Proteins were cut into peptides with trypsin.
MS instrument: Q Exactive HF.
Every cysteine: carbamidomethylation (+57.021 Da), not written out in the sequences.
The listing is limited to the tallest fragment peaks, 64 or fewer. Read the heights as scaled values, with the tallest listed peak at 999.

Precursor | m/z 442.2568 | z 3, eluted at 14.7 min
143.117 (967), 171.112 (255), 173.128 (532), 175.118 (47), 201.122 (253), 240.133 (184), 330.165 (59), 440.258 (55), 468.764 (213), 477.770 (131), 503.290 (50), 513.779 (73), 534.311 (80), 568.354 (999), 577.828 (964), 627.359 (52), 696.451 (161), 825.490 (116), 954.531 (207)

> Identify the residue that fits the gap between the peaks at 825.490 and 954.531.
The distance between the peaks is 129.041, which fits the residue mass of glutamate (E), 129.043.

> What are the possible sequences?
AVSLEEKPKAPR (99%)

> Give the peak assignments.
  175.12 y_1+ +R
  568.35 y_5+
  696.45 y_6+ +K
  825.49 y_7+ +E
  954.53 y_8+ +E
  477.77 y_8++
  534.31 y_9++ +L
  577.83 y_10++ +S
  627.36 y_11++ +V
  171.11 b_2+ +AV
  468.76 y_8-H2O++
  240.13 b_3-H2O+
  143.12 a_2+
  173.13 SL-CO internal
  201.12 SL internal
  330.17 SLE internal

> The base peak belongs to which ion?
The peak at m/z 568.354 is assigned to y_5+, which represents the last 5 residues (PKAPR), charge 1+.

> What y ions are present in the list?
y1, y5, y6, y7, y8, y9, y10 and y11.

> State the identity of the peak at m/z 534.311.
The ion at m/z 534.311 is y_9++, corresponding to the last 9 residues (LEEKPKAPR), charge 2+.

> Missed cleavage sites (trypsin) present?
1, after K9.